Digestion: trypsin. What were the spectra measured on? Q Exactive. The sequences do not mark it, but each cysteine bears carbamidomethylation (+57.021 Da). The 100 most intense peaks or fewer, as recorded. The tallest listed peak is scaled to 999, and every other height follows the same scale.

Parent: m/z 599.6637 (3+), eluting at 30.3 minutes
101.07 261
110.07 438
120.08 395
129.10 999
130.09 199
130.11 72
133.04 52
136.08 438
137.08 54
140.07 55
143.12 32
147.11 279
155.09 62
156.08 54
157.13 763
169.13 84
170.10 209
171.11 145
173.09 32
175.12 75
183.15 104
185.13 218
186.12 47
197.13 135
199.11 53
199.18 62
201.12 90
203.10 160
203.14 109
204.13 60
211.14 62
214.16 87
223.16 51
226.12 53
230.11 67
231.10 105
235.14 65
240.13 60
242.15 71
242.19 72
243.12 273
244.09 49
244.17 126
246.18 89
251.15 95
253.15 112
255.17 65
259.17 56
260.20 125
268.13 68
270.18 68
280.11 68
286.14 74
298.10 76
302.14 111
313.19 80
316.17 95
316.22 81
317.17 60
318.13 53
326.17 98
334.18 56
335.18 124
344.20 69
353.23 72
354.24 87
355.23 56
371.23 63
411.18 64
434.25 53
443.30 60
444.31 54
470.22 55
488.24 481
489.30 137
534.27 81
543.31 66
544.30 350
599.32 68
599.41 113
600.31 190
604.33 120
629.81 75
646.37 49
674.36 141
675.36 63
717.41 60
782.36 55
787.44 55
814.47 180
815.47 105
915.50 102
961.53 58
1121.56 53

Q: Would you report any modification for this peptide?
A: No, none to report.

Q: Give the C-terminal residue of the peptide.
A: It is lysine (K).

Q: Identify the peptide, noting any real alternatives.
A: {"ALQLLHCFPLDTQLK": "high, 99%"}

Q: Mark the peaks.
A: imm(Q) 101.07, imm(H) 110.07, imm(F) 120.08, y(1)-18 129.10, y(1)-17 130.09, y(1)-18 iso1 130.11, imm(C(cam)) 133.04, y(1) 147.11, a(2) 157.13, b(2) 185.13, y(2)-18 242.19, y(2) 260.20, b(3) 313.19, int(PLD) 326.17, int(LQL) 355.23, y(3)-17 371.23, int(LHC) 411.18, y(4) 489.30, y(5) 604.33, y(10)^2 629.81, y(6) 717.41, y(7) 814.47, y(7) iso1 815.47, y(8) 961.53, y(9) 1121.56

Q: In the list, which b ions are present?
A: b2 and b3.

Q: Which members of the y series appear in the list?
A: y1, y2, y4, y5, y6, y7, y8, y9 and y10.

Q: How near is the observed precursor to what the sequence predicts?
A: The m/z should be 599.6624 in theory, so the error is +2.1 ppm.

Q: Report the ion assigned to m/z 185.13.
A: The m/z 185.13 peak is b(2), meaning the first 2 residues (AL), charge 1+.